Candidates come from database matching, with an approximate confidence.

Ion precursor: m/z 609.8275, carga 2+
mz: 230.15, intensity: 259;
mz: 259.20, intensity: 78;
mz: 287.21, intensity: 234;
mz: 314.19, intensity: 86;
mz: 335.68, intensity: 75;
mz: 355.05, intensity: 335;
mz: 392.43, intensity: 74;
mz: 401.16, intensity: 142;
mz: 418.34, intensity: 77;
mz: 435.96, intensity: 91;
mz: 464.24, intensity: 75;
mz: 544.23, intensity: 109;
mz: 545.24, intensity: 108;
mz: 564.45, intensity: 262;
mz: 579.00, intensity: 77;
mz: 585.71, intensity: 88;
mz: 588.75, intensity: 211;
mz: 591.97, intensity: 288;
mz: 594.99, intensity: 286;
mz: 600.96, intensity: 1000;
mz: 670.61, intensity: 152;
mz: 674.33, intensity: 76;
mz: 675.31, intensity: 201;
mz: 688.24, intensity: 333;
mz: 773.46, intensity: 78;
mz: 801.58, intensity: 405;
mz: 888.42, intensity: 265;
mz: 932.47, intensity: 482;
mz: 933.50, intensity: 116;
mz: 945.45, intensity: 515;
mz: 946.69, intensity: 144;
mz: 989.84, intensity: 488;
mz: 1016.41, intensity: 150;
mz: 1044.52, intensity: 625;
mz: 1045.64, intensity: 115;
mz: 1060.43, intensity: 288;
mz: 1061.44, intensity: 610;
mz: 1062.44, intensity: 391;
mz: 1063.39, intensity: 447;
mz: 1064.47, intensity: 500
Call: [+229.1629]-GPC[+57.0215]GSLSGVR
Confidence: firm
Next best: none
Modified residues: a TMT 6/10/11-plex tag on the N-terminus and carbamidomethylation on C3 | Elemental formula: C47[13C]4H88N15[15N]O16S | Calculated monoisotopic mass: 1217.6389 Da | Intensity explained: 42% | Cleavages seen: 6 of 9 | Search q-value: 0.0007 | Residues the ladder does not order: P2-C3, G4-S5, L6-S7
Annotated peaks:
- a1, 259.20
- b1, 287.21
- y3-NH3, 314.19
- y4-NH3, 401.16
- b3, 544.23
- precursor-H2O^2+, 600.96
- y7, 675.31
- b5, 688.24
- a6, 773.46
- b7, 888.42
- y9, 932.47
- y9 M+1, 933.50
- b8, 945.45
- b9, 1044.52
- b9 M+1, 1045.64

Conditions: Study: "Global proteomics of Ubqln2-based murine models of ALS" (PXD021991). Species in the dataset: Homo sapiens and Mus musculus. The sample: material: hippocampus; tmt channels: Ubqln2 knockout and wild type littermates mixed; method: TMT10-plex SPS-MS3, Orbitrap Fusion; fraction: 3. Cleaved with trypsin. Peptides were fragmented with CID. MS2 resolution: low (0.5 m/z tolerance).